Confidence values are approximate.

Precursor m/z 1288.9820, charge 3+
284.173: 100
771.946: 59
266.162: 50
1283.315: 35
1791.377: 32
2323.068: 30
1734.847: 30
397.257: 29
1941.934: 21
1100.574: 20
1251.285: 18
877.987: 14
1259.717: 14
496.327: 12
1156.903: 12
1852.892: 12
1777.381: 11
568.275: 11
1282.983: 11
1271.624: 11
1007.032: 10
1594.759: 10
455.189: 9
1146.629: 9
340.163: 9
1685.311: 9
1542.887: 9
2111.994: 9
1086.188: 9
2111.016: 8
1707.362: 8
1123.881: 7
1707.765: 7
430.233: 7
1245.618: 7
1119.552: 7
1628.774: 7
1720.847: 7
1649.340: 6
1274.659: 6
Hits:
1. IPNQDFVVFQEYRTDEEPDAPFRYEAVIVIHK - 0.90
Modified residues: none
Precursor error: +2.1 ppm
Intensity explained: 74%
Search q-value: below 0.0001
From protein: Transferrin (692564, O97158)
Residues: 85-116
Order taken from the database: P2-D5, F6-E11, Y12-D15, P18-D19, A20-V27, H31-K32
Explained peaks: {"284.173": "y2", "397.257": "y3", "496.327": "y4", "1542.887": "y13", "771.946": "y13++", "877.987": "y15++", "1007.032": "y17++", "1274.659": "y21++", "1649.340": "y27++", "1251.285": "y31+++", "568.275": "b5", "1852.892": "b15", "2323.068": "b19", "1628.774": "b27++", "1685.311": "b28++", "1734.847": "b29++", "1791.377": "b30++", "266.162": "y2-H2O", "1720.847": "b14-NH3", "1282.983": "prec-H2O+++", "1283.315": "prec-NH3+++", "340.163": "int(PNQ)", "455.189": "int(PNQD)"}

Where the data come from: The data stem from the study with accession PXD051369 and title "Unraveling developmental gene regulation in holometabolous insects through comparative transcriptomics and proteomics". This one is from Bombyx mori. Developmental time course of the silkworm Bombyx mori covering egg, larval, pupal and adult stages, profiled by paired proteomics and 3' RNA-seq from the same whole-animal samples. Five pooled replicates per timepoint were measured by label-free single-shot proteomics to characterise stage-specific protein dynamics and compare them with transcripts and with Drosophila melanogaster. Sample details: material: whole animal; time: pupa, day 3 post-pupation; stage: pupa. The proteins were cleaved with trypsin. Measured on Orbitrap Exploris 480 (HCD).